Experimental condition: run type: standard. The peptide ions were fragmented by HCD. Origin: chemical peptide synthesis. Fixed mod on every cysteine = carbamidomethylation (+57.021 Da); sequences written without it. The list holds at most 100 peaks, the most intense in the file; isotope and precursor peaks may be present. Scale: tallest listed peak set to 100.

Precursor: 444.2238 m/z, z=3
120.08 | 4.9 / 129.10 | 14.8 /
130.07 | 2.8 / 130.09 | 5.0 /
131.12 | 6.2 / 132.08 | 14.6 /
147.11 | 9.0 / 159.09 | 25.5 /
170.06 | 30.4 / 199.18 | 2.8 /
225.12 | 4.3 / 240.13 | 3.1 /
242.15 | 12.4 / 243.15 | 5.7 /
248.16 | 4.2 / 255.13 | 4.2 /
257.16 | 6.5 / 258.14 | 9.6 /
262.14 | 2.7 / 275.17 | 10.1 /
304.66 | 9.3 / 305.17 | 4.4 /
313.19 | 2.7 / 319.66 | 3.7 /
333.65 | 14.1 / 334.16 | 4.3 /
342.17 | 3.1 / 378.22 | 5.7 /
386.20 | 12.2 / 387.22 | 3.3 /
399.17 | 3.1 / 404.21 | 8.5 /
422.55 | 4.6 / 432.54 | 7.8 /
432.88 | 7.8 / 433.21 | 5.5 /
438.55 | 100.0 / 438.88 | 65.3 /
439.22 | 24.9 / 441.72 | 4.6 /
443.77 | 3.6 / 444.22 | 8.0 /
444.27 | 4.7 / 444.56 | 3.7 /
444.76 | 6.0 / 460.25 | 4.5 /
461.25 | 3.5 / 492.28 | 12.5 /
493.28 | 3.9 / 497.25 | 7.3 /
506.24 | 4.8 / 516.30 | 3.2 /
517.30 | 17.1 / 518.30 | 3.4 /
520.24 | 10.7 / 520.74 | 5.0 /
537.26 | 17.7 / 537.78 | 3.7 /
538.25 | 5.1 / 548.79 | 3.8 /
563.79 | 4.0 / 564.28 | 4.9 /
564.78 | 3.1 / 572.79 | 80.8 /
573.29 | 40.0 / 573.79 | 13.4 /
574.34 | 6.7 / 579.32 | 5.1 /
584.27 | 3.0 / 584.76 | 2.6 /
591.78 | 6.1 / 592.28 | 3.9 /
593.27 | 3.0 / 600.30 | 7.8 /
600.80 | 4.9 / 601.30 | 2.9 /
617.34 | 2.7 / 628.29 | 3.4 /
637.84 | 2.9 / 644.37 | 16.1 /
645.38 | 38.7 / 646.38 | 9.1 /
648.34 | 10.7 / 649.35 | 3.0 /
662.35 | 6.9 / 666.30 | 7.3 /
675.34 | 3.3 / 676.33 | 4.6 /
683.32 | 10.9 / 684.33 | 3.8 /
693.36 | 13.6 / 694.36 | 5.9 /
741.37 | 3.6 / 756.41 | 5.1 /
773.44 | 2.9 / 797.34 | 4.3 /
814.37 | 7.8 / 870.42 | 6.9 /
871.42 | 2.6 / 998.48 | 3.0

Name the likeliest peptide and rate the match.
WARGPDMLEQK (near certain)

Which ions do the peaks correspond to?
- prec-NH3³⁺, 438.55
- y10²⁺, 572.79
- prec-NH3³⁺+i, 438.88
- y10²⁺+i, 573.29
- immonium W, 159.09
- prec-NH3³⁺+2i, 439.22
- y4, 517.30
- y1-H2O, 129.10
- b6-NH3²⁺, 333.65
- y10²⁺+2i, 573.79
- y3-H2O, 386.20
- b6, 683.32
- b9-NH3²⁺, 520.24
- y5, 648.34
- y2, 275.17
- y2-NH3, 258.14
- y1, 147.11
- y3, 404.21
- b7, 814.37
- b6-NH3, 666.30
- y2-H2O, 257.16
- b9-NH3²⁺+i, 520.74
- y1-NH3, 130.09
- y10-NH3²⁺, 564.28
- b6-NH3²⁺+i, 334.16
- b7-NH3, 797.34
- y10-H2O²⁺, 563.79
- b6+i, 684.33
- y4+i, 518.30
- y10-NH3²⁺+i, 564.78
- b6²⁺, 342.17
- b7-NH3²⁺, 399.17
- b10-NH3²⁺, 584.27
- y5+i, 649.35
- b10-NH3²⁺+i, 584.76

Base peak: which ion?
m/z 438.55 is identified as prec-NH3³⁺, representing the whole peptide after loss of ammonia.

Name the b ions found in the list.
b6 and b7.

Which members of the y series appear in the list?
y1, y2, y3, y4, y5 and y10.

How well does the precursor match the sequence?
Theoretical m/z 444.2239; mass error -0.3 ppm.